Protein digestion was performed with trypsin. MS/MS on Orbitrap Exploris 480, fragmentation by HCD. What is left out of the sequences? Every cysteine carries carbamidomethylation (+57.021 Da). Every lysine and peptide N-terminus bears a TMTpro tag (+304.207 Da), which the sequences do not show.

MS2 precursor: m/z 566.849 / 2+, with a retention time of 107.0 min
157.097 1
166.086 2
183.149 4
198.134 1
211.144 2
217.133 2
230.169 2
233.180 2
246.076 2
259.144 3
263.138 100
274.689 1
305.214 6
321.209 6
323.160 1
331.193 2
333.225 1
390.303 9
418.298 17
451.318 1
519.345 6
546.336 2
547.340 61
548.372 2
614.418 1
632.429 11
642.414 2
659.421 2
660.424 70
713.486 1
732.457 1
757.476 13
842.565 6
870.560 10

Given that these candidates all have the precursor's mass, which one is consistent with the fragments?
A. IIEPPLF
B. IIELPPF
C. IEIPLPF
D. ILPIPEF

C
The b and y ion matches total 4 for A, 5 for B, 7 for C and 2 for D.

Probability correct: 98%
Annotated peaks: 166.086: y1 | 263.138: y2 | 418.298: b1 | 547.340: b2 | 660.424: b3 | 757.476: b4 | 870.560: b5 | 642.414: b3-H2O | 390.303: a1 | 519.345: a2 | 632.429: a3 | 842.565: a5 | 183.149: int. IP-CO | 211.144: int. IP | 305.214: cleaved tag